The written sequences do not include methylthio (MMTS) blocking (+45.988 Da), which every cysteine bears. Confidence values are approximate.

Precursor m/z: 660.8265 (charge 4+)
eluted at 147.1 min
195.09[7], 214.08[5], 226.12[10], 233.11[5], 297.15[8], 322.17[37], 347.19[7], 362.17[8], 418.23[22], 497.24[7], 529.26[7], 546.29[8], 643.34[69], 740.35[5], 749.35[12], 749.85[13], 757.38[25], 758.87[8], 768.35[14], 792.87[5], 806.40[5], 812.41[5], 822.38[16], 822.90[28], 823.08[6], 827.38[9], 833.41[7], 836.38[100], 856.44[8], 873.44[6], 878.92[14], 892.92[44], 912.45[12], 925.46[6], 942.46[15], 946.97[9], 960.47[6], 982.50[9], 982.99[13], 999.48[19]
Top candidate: SSGTASSVAFTPLQGLEIVNPQAAEK + a calcium ion in place of two protons (+37.947 Da) (site open) (0.40)
Ion assignments: 347.19 -> y3 | 418.23 -> y4 | 546.29 -> y5 | 643.34 -> y6 | 322.17 -> y6++ | 757.38 -> y7 | 856.44 -> y8 | 873.44 -> y16++ | 946.97 -> y17++ | 982.50 -> y18++ | 529.26 -> y5-NH3 | 740.35 -> y7-NH3 | 214.08 -> b3-H2O | 297.15 -> internal-PQA | 497.24 -> internal-PQAAE | 982.99 -> y18++ 13C

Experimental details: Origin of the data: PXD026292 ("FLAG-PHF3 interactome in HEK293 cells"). The sample was obtained from Homo sapiens. Experimental condition: strain: HEK293T; material: cells (anti-FLAG immunoprecipitate); time: 48 h after transfection. Proteins were cut into peptides with trypsin. Fragment spectra were generated by HCD and measured on Q Exactive.